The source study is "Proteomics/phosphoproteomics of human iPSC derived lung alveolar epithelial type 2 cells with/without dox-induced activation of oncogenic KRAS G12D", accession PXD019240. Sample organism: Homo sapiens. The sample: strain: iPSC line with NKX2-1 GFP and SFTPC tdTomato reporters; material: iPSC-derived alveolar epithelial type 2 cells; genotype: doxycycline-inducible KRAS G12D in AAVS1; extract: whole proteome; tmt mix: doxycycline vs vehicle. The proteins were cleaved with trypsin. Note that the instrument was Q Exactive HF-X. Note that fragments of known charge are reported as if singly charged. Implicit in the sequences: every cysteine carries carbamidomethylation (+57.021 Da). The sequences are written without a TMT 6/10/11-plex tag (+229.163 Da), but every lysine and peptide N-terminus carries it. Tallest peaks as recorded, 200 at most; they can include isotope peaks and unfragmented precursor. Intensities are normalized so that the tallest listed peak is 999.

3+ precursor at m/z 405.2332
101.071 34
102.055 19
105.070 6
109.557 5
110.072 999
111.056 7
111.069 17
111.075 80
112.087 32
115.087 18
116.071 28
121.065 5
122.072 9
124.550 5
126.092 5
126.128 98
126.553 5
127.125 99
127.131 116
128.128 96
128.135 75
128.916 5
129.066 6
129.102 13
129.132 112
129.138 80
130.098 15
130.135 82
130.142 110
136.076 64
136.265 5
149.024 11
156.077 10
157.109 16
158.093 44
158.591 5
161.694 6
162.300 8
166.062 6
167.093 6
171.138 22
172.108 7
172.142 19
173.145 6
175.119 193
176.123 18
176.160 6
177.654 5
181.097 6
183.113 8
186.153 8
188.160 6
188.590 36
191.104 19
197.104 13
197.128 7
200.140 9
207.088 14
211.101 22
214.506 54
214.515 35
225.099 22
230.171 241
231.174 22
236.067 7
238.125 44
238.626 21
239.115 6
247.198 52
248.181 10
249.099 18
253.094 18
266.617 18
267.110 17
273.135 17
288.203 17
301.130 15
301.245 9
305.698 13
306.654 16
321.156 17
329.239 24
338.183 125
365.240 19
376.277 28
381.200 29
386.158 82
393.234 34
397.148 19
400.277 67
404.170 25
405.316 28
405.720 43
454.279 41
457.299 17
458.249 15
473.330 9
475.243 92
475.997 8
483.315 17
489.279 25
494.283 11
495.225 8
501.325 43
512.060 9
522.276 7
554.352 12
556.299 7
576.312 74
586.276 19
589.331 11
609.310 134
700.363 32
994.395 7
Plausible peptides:
- VATHSSNIR (secure, 99%)
PTMs: only the fixed ones
Molecular formula: C48[13C]4H89N16[15N]O16
Mass error: -0.0 ppm
Intensity explained: 62%
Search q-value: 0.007
Protein match: MAP7 domain-containing protein 3 (MAP7D3, Q8IWC1)
Location: 43-51
Measured neutral mass: 1212.678 Da
Stretches of unproven order: S6-N7
Peak labels: 110.072 = imm H, 111.075 = imm H isotope, 112.087 = imm R-NH3, 126.128 = reporter, 127.125 = reporter, 127.131 = reporter, 128.128 = reporter, 128.135 = reporter, 129.132 = reporter, 129.138 = reporter, 130.135 = reporter, 130.142 = reporter, 157.109 = y1-H2O, 158.093 = y1-NH3, 175.119 = y1, 176.123 = y1 isotope, 197.104 = internal HS-CO, 207.088 = internal HS-H2O, 225.099 = internal HS, 230.171 = cleaved tag, 231.174 = cleaved tag isotope, 239.115 = internal TH, 288.203 = y2, 301.245 = a1, 329.239 = b1, 400.277 = b2, 473.330 = a3, 483.315 = b3-H2O, 489.279 = y4, 501.325 = b3, 576.312 = y5